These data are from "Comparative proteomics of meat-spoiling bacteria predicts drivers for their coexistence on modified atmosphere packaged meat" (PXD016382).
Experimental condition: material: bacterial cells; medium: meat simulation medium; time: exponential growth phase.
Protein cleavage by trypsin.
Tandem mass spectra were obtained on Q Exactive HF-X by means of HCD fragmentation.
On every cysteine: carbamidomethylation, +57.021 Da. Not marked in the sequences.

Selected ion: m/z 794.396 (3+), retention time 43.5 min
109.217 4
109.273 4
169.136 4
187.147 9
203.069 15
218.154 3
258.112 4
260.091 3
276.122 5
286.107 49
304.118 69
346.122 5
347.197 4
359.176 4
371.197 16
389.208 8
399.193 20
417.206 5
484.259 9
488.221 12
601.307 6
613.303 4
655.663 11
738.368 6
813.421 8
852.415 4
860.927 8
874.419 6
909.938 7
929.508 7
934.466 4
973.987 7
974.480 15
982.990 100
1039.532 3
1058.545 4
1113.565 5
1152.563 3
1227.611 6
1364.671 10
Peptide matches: {"SDTIPFNEIHNSNVSLEHEAK": "high"}
Modifications: none; Formula: C102H157N29O37; Calculated monoisotopic mass: 2380.1295 Da; Matched intensity: 82%; Species: Carnobacterium maltaromaticum
Fragment assignments: 203.069 (b2), 218.154 (y2), 276.122 (a3), 286.107 (b3-H2O), 304.118 (b3), 347.197 (y3), 359.176 (int PFN), 389.208 (a4), 399.193 (b4-H2O), 417.206 (b4), 484.259 (y4), 488.221 (int PFNE), 601.307 (int PFNEI), 613.303 (y5), 738.368 (int PFNEIH), 813.421 (y7), 852.415 (y15-NH3^2), 860.927 (y15^2), 934.466 (y16^2), 973.987 (y17-H2O^2), 974.480 (y17-NH3^2), 982.990 (y17^2), 1039.532 (y18^2), 1113.565 (y10), 1227.611 (y11), 1364.671 (y12)